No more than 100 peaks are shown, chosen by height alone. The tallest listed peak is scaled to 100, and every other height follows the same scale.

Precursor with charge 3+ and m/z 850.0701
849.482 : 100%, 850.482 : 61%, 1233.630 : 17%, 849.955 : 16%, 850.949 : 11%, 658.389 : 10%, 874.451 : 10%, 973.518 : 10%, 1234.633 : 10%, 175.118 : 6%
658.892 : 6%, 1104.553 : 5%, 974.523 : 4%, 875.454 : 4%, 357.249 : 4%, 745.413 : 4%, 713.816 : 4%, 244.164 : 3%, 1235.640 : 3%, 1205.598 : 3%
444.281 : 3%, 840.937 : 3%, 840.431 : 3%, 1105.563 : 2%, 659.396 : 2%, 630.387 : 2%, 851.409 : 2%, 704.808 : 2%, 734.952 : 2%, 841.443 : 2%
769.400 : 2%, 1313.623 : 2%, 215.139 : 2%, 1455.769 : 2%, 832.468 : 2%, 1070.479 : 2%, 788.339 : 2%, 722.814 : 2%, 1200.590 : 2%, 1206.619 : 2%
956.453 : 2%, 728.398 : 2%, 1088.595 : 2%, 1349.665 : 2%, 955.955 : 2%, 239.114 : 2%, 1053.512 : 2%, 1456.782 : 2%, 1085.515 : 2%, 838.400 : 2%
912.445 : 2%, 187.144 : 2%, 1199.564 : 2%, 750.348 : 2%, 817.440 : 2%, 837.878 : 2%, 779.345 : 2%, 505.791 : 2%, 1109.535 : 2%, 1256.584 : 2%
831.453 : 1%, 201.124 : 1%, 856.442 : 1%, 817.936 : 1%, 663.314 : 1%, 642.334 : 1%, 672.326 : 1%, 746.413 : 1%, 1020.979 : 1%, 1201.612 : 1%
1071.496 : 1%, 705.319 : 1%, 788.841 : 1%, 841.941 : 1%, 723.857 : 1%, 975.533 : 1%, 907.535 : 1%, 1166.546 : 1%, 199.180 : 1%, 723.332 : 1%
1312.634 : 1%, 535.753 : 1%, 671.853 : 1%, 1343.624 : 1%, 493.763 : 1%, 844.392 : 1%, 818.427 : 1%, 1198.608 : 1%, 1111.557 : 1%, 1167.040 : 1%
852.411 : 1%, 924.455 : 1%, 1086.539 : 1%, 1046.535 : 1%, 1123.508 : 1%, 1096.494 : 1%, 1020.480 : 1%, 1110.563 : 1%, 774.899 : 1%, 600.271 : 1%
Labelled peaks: y3 +PLK 357.249; y4 +S 444.281; y6 +SV 630.387; y7 +D 745.413; y8 +E 874.451; y9 +V 973.518; y10 +M 1104.553; y11 +T 1205.598; y13 +GS 1349.665; b7 769.400; b10 +EGD 1070.479; b10²⁺ 535.753; b11²⁺ +E 600.271; b14²⁺ +GST 722.814; b15²⁺ +M 788.339; b16²⁺ +V 837.878; b21²⁺ 1096.494; y7-NH3 728.398; y8-H2O 856.442; y10-H2O 1086.539; b14-H2O²⁺ 713.816; b15-H2O²⁺ 779.345; prec-NH3³⁺ 844.392; y7 13C 746.413; b15²⁺ 13C 788.841; y8 13C 875.454; y9 13C 974.523; y9 13C2 975.533; y10 13C 1105.563
Best hit: AKDHFGIEGDEGSTMVEDSVSPLK
ID confidence: 0.99
Chemical formula: C108H170N28O41S | Source protein: Talin-1 (A0A7M7H5R8) | Neutral mass: 2547.188 Da | Stretches of unproven order: A1-I7, E8-D10, G12-S13, S19-V20, P22-K24

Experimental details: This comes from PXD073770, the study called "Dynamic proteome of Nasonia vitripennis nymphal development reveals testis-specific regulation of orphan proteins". Organism(s): Nasonia vitripennis. Protein digestion was performed with trypsin. MS used: Q Exactive HF.